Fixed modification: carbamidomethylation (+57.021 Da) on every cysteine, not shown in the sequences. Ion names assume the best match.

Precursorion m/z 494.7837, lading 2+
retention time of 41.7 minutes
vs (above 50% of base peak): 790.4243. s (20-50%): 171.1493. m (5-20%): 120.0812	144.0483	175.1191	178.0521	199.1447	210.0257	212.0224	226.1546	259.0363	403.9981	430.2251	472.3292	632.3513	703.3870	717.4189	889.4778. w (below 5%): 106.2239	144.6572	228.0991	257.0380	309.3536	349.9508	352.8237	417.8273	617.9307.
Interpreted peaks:
m/z 175.12: y1
m/z 472.33: y4
m/z 632.35: y5
m/z 703.39: y6
m/z 790.42: y7
m/z 889.48: y8
m/z 199.14: b2
m/z 171.15: a2
Match: VVSACALLR (near certain)
Molecular formula: C42H77N13O12S | Share of listed intensity explained: 63% | Bonds covered: 6 of 8 | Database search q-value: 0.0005 | Residues whose order the peaks leave open: A6-L8

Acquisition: Digested with trypsin. Spectra were acquired by HCD fragmentation; the instrument was Q Exactive.